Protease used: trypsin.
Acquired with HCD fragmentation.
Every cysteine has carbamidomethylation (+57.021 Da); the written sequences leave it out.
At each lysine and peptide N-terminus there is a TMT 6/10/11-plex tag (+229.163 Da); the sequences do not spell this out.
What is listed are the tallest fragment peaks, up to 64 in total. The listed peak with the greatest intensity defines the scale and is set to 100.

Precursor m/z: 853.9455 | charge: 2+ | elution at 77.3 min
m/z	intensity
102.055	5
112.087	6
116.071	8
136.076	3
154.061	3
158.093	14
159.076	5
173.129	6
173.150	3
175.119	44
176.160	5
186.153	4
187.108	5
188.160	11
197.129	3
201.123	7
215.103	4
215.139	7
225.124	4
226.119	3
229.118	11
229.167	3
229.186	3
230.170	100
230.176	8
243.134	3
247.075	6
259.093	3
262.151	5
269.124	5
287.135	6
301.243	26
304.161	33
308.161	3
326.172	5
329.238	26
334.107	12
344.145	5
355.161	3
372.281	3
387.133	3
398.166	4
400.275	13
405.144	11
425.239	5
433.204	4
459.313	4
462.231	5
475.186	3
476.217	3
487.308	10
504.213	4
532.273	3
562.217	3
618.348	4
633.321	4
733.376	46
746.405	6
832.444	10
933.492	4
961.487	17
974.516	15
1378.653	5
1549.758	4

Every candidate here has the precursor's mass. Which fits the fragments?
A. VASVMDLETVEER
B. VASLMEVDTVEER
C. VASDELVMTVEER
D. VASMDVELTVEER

Option D. Matched ions (b and y): 10 for A, 9 for B, 9 for C and 15 for D.

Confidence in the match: almost certain, 99%
Peak assignments: E immonium = 102.06, R-NH3 immonium = 112.09, y1-NH3+ = 158.09, internal AS = 159.08, internal TV-CO = 173.13, y1+ = 175.12, internal DV-CO = 187.11, internal LT-H2O = 197.13, internal TV = 201.12, internal DV = 215.10, internal LT = 215.14, internal EL-H2O = 225.12, internal VE = 229.12, cleaved tag = 230.17, internal EL = 243.13, internal MD = 247.08, internal EE = 259.09, y2-NH3+ = 287.14, a1+ = 301.24, y2+ = 304.16, b1+ = 329.24, internal SMD = 334.11, internal DVE = 344.15, a2+ = 372.28, b2+ = 400.28, internal ASMD = 405.14, y3+ = 433.20, a3+ = 459.31, internal MDVE = 475.19, b3+ = 487.31, y4+ = 532.27, b4+ = 618.35, y5+ = 633.32, b5+ = 733.38, y6+ = 746.41, b6+ = 832.44, a7+ = 933.49, b7+ = 961.49, y8+ = 974.52, y12+ = 1378.65